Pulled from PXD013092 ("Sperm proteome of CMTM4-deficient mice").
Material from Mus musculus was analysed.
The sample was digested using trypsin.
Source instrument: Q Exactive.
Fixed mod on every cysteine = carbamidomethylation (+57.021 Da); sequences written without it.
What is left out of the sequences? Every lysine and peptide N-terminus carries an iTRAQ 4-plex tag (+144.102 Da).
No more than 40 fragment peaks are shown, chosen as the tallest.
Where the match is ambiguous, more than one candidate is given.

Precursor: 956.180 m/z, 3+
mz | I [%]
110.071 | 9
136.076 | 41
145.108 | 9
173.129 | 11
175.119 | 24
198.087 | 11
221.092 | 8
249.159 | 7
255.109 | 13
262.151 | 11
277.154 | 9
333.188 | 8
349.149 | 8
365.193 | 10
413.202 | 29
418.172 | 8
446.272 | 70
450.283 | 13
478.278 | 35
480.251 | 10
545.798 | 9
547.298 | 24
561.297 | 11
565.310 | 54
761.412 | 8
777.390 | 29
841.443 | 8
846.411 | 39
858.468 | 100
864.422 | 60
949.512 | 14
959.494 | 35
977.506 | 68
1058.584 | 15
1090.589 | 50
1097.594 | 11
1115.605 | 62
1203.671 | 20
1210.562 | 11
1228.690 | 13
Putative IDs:
1. YGISPDSIILYGQSIGTVPTVDLASR (confidence 0.99)
Theoretical neutral mass: 2865.5246 Da
Bonds covered: 18 of 25
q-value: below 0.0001
Species: Mus musculus
Peak labels: y1 = 175.119, y2 = 262.151, y3 = 333.188, y4 = 446.272, y5 = 561.297, y7 = 761.412, y8 = 858.468, y10 = 1058.584, y11 = 1115.605, y12 = 1228.690, b2 = 365.193, b3 = 478.278, b4 = 565.310, b6 = 777.390, b7 = 864.422, b8 = 977.506, b9 = 1090.589, b10 = 1203.671, y8-NH3 = 841.443, y11-H2O = 1097.594, b4-H2O = 547.298, b7-H2O = 846.411, b8-H2O = 959.494, a3 = 450.283, a8 = 949.512, internal YG = 221.092, internal LY-CO = 249.159, internal LY = 277.154, internal YGQ = 349.149, internal ISPD = 413.202, immonium Y = 136.076, whole tag = 145.108